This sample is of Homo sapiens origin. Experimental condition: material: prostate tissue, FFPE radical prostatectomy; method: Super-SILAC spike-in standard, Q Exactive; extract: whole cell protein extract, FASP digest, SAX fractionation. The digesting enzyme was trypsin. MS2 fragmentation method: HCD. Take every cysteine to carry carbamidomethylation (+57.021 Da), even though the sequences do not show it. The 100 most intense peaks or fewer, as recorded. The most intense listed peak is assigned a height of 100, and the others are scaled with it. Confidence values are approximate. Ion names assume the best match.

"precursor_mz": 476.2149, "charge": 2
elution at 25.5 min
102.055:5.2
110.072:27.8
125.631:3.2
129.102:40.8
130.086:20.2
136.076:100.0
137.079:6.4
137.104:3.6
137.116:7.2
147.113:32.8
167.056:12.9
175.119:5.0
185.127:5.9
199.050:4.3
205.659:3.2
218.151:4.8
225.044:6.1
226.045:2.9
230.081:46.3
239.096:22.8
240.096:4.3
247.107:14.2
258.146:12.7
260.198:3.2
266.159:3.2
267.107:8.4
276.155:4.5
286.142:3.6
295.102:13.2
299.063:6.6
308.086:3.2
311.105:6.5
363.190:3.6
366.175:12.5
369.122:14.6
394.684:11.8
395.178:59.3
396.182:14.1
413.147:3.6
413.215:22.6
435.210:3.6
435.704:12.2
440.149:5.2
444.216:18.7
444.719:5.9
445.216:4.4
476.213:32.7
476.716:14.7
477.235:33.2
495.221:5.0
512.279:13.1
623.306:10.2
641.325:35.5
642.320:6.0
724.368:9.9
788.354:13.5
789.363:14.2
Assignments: 147.113 is y1 +K | 276.155 is y2 +E | 413.215 is y3 +H | 512.279 is y4 +V | 641.325 is y5 +E | 788.354 is y6 +M[Oxidation] | 394.684 is y6++ | 311.105 is b2 +YM[Oxidation] | 440.149 is b3 +E | 129.102 is y1-H2O | 130.086 is y1-NH3 | 258.146 is y2-H2O | 247.107 is b2-CH4SO | 444.216 is precursor-CH4SO++ | 476.213 is precursor++ | 267.107 is internal-HE | 366.175 is internal-EVH | 495.221 is internal-EVHE | 102.055 is imm. E | 110.072 is imm. H | 136.076 is imm. Y | 137.079 is imm. Y M+1 | 444.719 is precursor-CH4SO++ M+1 | 476.716 is precursor++ M+1
Matches:
1. YM[Oxidation]EVHEK	almost certain
PTMs: oxidation on M2
Intensity explained: 57%
Source protein: Tyrosine-protein phosphatase non-receptor type 23 (PTPN23, Q9H3S7)
Location: 501-507
Protein's organism: Homo sapiens
Measured neutral mass: 950.415 Da
Residues whose order the peaks leave open: none